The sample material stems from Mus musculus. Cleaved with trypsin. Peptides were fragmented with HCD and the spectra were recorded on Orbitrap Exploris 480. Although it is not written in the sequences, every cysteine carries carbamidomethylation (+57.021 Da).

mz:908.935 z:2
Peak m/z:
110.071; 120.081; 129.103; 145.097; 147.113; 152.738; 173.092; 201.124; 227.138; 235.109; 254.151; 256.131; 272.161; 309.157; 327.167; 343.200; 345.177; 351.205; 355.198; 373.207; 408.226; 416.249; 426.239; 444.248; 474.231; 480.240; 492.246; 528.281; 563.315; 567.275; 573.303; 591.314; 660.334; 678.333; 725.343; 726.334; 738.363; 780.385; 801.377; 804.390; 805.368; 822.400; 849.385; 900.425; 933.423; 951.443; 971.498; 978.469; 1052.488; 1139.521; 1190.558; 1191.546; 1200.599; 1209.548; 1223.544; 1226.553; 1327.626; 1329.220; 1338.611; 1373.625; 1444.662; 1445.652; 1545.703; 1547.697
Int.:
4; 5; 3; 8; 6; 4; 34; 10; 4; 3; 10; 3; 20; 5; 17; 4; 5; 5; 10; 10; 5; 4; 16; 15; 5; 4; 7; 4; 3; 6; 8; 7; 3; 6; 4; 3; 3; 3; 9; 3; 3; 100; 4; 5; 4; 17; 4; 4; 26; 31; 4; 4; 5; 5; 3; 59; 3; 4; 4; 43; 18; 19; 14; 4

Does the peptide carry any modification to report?
No, nothing to report.

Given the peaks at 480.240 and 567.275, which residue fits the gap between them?
The residue mass of serine (S) is 87.032, which matches the gap of 87.035.

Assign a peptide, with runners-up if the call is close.
TAVTAFSSTEPGTSEGFK
Match confidence: 0.99

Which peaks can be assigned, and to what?
120.081 (Imm-F) | 129.103 (y1-H2O) | 145.097 (a2) | 147.113 (y1) | 173.092 (b2) | 201.124 (int VT) | 235.109 (int FS) | 254.151 (b3-H2O) | 256.131 (int PGT) | 272.161 (b3) | 343.200 (int AVTA) | 351.205 (y3) | 355.198 (b4-H2O) | 373.207 (b4) | 416.249 (a5) | 426.239 (b5-H2O) | 444.248 (b5) | 480.240 (y4) | 563.315 (a6) | 567.275 (y5) | 573.303 (b6-H2O) | 591.314 (b6) | 660.334 (b7-H2O) | 725.343 (y7) | 804.390 (y8-H2O) | 805.368 (y8-NH3) | 822.400 (y8) | 900.425 (precursor-NH3++) | 933.423 (y9-H2O) | 951.443 (y9) | 1052.488 (y10) | 1139.521 (y11) | 1226.553 (y12) | 1373.625 (y13) | 1444.662 (y14) | 1545.703 (y15)

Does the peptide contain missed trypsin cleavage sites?
None present.